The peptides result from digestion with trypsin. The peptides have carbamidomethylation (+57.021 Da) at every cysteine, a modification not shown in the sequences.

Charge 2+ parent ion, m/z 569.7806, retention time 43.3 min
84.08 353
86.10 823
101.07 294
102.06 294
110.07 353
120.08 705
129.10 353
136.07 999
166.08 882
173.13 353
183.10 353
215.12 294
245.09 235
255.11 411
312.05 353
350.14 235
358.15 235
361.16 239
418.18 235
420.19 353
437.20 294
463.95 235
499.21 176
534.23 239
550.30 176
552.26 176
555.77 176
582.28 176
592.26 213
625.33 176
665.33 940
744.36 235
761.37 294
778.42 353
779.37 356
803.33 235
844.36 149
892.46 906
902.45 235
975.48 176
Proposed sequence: VM[+15.9949]NLDRFDL
Conf.: 0.99
Molecular formula: C49H79N13O16S | Precursor error: -1.9 ppm | Bond coverage: 4 of 8 | Precursor neutral mass: 1137.547 Da | Order not shown by the fragments: V1-N3, R6-F7, D8-L9
Annotated peaks: 86.10 (imm(L/I)) | 120.08 (imm(F)) | 361.16 (b3+) | 534.23 (int. DRFD) | 550.30 (y4+) | 665.33 (y5+) | 761.37 (y6-NH3+) | 778.42 (y6+) | 892.46 (b7+)